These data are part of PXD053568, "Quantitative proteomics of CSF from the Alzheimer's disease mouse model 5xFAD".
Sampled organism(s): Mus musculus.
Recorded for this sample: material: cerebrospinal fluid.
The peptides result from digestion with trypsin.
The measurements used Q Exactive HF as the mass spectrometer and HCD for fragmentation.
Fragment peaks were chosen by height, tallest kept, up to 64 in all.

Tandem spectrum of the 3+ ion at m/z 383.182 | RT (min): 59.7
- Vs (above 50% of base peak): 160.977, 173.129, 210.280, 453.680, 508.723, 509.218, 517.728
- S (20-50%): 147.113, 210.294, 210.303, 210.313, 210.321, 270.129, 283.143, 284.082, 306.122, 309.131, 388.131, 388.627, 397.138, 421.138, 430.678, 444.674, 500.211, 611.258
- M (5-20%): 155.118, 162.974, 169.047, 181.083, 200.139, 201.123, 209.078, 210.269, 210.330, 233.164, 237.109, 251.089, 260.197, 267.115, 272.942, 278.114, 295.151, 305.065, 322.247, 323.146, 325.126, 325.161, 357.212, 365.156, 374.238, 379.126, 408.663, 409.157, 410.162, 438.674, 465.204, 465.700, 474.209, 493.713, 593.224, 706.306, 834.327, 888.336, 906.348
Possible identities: {"LSISGDYNLK and a calcium ion in place of two protons (+37.947 Da), position not fixed by the fragments": 0.90}
Peak annotations: y1 = 147.113, a2 = 173.129, b2 = 201.123, y2 = 260.197, y3-NH3 = 357.212, y3 = 374.238, y7-H2O 2+ = 408.663, y7-NH3 2+ = 409.157, y8-H2O 2+ = 465.204, y8-NH3 2+ = 465.700, y8 2+ = 474.209, y9-H2O 2+ = 508.723, y9-NH3 2+ = 509.218, y9 2+ = 517.728, b6-H2O = 593.224, y7 = 834.327, b8 = 888.336